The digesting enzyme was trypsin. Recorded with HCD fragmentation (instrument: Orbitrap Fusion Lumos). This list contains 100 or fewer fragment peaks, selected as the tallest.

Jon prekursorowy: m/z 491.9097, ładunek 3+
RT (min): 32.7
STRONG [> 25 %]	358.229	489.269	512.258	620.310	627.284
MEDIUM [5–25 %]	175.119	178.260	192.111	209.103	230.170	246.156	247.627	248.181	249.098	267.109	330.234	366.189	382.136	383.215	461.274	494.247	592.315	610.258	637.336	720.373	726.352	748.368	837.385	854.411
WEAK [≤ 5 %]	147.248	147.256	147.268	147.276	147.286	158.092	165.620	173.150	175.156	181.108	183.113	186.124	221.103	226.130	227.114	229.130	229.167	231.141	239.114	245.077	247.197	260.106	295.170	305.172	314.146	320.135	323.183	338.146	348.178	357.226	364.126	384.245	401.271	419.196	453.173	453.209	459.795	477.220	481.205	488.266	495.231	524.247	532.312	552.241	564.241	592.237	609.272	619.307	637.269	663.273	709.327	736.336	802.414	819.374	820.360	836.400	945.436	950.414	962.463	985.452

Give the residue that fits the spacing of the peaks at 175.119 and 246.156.
It works out to 71.037, which fits alanine (A) (residue mass 71.037).

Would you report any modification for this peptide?
Yes, the following: a TMT 6/10/11-plex tag on the N-terminus.

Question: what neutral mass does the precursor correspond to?
Applying (m/z − 1.00728) × 3 yields 1472.707 Da.

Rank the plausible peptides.
1. [+229.1629]-QMMQVDEHAR | almost certain, 99%

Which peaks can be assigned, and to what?
y1-NH3 158.092 | y1 175.119 | internal-HA-CO 181.108 | y3++ 192.111 | internal-HA 209.103 | y2-NH3 229.130 | intact tag 230.170 | internal-EH-CO 239.114 | internal-DE 245.077 | y2 246.156 | y4-H2O++ 247.627 | internal-EH-H2O 249.098 | internal-MQ 260.106 | internal-EH 267.109 | y5++ 314.146 | internal-EHA-H2O 320.135 | a1 330.234 | internal-EHA 338.146 | b1 358.229 | internal-DEH-H2O 364.126 | y3-NH3 366.189 | internal-DEH 382.136 | y3 383.215 | y7-NH3++ 419.196 | internal-DEHA 453.173 | a2 461.274 | internal-VDEH 481.205 | b2 489.269 | y4-H2O 494.247 | y4-NH3 495.231 | y4 512.258 | a3 592.315 | y5-H2O 609.272 | y5-NH3 610.258 | b3 620.310 | y5 627.284 | y6-NH3 709.327 | a4 720.373 | y6 726.352 | b4 748.368 | y7-H2O 836.400 | y7-NH3 837.385 | y7 854.411 | b6-NH3 945.436 | b6 962.463 | y8 985.452

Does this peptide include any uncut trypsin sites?
None.

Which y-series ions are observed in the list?
y1, y2, y3, y4, y5, y6, y7 and y8.

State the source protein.
Unconventional myosin-Vb (I79_013090, G3HQI8), residues 1827 to 1836 (not unique: other genes encoding it, 1).